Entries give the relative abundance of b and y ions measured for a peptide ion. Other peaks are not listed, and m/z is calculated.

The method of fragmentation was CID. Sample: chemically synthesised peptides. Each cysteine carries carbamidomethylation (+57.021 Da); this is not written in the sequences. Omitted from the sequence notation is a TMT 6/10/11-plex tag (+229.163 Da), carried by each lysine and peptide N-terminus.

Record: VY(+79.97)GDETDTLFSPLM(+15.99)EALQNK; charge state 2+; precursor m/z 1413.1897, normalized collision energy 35
490.319 (11) (y2)
572.268 (9) (b2)
618.377 (21) (y3)
629.290 (1) (b3)
731.461 (8) (y4)
744.317 (54) (b4)
761.910 (2) (y11++)
802.498 (13) (y5)
873.359 (12) (b5)
926.490 (7) (y14++)
931.541 (13) (y6)
974.407 (8) (b6)
1078.576 (10) (y7)
1089.434 (100) (b7)
1099.048 (4) (y17++)
1127.559 (12) (y18++)
1190.482 (6) (b8)
1191.661 (10) (y8)
1249.074 (16) (y19++)
1288.713 (81) (y9)
1303.566 (39) (b9)
1375.745 (71) (y10)
1450.634 (62) (b10)
1522.814 (34) (y11)
1537.666 (14) (b11)
1634.719 (4) (b12)
1635.898 (13) (y12)
1736.945 (57) (y13)
1747.803 (6) (b13)
1851.972 (6) (y14)
1894.838 (9) (b14)
1953.020 (15) (y15)

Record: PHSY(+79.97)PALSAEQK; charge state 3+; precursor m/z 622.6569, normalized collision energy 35
252.671 (2) (y2++)
317.192 (3) (y3++)
352.711 (4) (y4++)
376.276 (100) (y1)
396.227 (5) (y5++)
397.675 (4) (b4++)
446.202 (6) (b5++)
452.769 (17) (y6++)
464.282 (7) (b2)
481.720 (42) (b6++)
488.287 (4) (y7++)
504.334 (41) (y2)
536.814 (13) (y8++)
538.262 (45) (b7++)
551.314 (6) (b3)
581.778 (16) (b8++)
617.297 (2) (b9++)
633.377 (31) (y3)
658.328 (6) (y9++)
681.818 (71) (b10++)
701.844 (4) (y10++)
704.414 (17) (y4)
745.848 (44) (b11++)
770.374 (2) (y11++)
791.446 (24) (y5)
794.344 (11) (b4)
904.530 (5) (y6)
962.433 (7) (b6)
1075.517 (9) (b7)
1362.629 (1) (b10)

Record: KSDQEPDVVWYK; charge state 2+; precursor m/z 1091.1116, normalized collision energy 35
376.276 (19) (y1)
539.339 (29) (y2)
587.428 (18) (b1)
629.838 (15) (b7++)
632.842 (1) (y8++)
674.460 (4) (b2)
679.372 (11) (b8++)
725.418 (65) (y3)
728.906 (15) (b9++)
789.487 (100) (b3)
821.946 (9) (b10++)
824.487 (21) (y4)
903.477 (6) (b11++)
917.546 (13) (b4)
923.555 (67) (y5)
1038.582 (4) (y6)
1046.588 (60) (b5)
1135.635 (62) (y7)
1143.641 (1) (b6)
1258.668 (75) (b7)
1264.677 (7) (y8)
1357.736 (26) (b8)
1392.736 (47) (y9)
1456.805 (50) (b9)
1507.763 (6) (y10)
1594.795 (17) (y11)
1642.884 (26) (b10)
1805.947 (18) (b11)

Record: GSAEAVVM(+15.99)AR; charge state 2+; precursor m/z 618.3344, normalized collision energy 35
175.119 (4) (y1)
246.156 (12) (y2)
287.192 (25) (b1)
296.168 (1) (y5++)
374.224 (14) (b2)
393.191 (7) (y3)
431.726 (2) (y8++)
445.261 (17) (b3)
475.242 (10) (y9++)
492.260 (8) (y4)
574.303 (79) (b4)
591.328 (30) (y5)
645.341 (53) (b5)
662.365 (38) (y6)
744.409 (100) (b6)
791.408 (9) (y7)
843.477 (84) (b7)
862.445 (11) (y8)
949.477 (9) (y9)
990.513 (19) (b8)
1061.550 (30) (b9)

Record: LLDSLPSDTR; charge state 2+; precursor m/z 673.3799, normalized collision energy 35
276.167 (47) (y2)
343.254 (13) (b1)
391.194 (1) (y3)
456.338 (10) (b2)
571.365 (100) (b3)
575.278 (17) (y5)
658.397 (16) (b4)
688.362 (5) (y6)
771.481 (39) (b5)
775.394 (99) (y7)
868.534 (2) (b6)
890.421 (14) (y8)
955.566 (3) (b7)
1003.505 (24) (y9)
1070.593 (83) (b8)
1171.641 (6) (b9)

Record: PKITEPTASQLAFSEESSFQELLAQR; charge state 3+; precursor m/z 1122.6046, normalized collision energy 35
374.215 (11) (y3)
487.299 (12) (y4)
514.331 (6) (b5++)
600.383 (9) (y5)
613.381 (2) (b7++)
648.900 (8) (b8++)
684.481 (3) (b2)
692.416 (4) (b9++)
729.425 (12) (y6)
756.445 (32) (b10++)
797.565 (3) (b3)
812.987 (31) (b11++)
835.905 (1) (y14++)
848.506 (91) (b12++)
857.484 (14) (y7)
898.613 (2) (b4)
922.040 (48) (b13++)
965.556 (21) (b14++)
991.995 (1) (y17++)
1004.552 (15) (y8)
1027.655 (15) (b5)
1030.077 (16) (b15++)
1091.584 (24) (y9)
1094.599 (55) (b16++)
1138.115 (20) (b17++)
1170.079 (4) (y21++)
1178.616 (26) (y10)
1181.631 (18) (b18++)
1225.756 (2) (b7)
1255.165 (15) (b19++)
1296.793 (5) (b8)
1307.659 (20) (y11)
1319.194 (26) (b20++)
1383.825 (38) (b9)
1436.702 (15) (y12)
1440.258 (55) (b22++)
1496.800 (100) (b23++)
1511.883 (4) (b10)
1523.734 (36) (y13)
1532.318 (32) (b24++)
1596.347 (25) (b25++)
1624.967 (6) (b11)
1670.802 (21) (y14)
1696.005 (6) (b12)
1741.839 (15) (y15)
1843.073 (2) (b13)
1854.923 (3) (y16)

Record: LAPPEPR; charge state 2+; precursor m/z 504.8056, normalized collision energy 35
175.119 (8) (y1)
272.172 (77) (y2)
343.254 (13) (b1)
414.291 (32) (b2)
498.267 (1) (y4)
511.344 (1) (b3)
595.320 (16) (y5)
666.357 (12) (y6)
737.440 (100) (b5)
834.492 (2) (b6)

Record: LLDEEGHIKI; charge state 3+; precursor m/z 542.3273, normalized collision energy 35
343.254 (2) (b1)
370.255 (13) (y4++)
398.766 (22) (y5++)
456.338 (2) (b2)
463.287 (9) (y6++)
489.360 (85) (y2)
512.269 (100) (b7++)
527.808 (18) (y7++)
568.811 (27) (b8++)
571.365 (31) (b3)
602.444 (45) (y3)
700.408 (16) (b4)
739.503 (2) (y4)
796.524 (2) (y5)
829.450 (20) (b5)
886.472 (31) (b6)
1023.531 (2) (b7)

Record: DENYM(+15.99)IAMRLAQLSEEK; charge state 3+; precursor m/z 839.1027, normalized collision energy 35
376.276 (100) (y1)
505.318 (100) (y2)
721.393 (100) (y4)
1070.516 (100) (b16++)

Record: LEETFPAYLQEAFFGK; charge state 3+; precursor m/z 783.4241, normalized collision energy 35
376.276 (20) (y1)
433.297 (100) (y2)
528.290 (2) (y7++)
580.366 (78) (y3)
601.339 (2) (b3)
702.387 (15) (b4)
727.434 (46) (y4)
750.408 (5) (y11++)
798.471 (19) (y5)
849.456 (46) (b5)
927.514 (8) (y6)
1017.545 (15) (b7)
1055.572 (3) (y7)
1180.609 (20) (b8)
1293.693 (19) (b9)
1421.751 (3) (b10)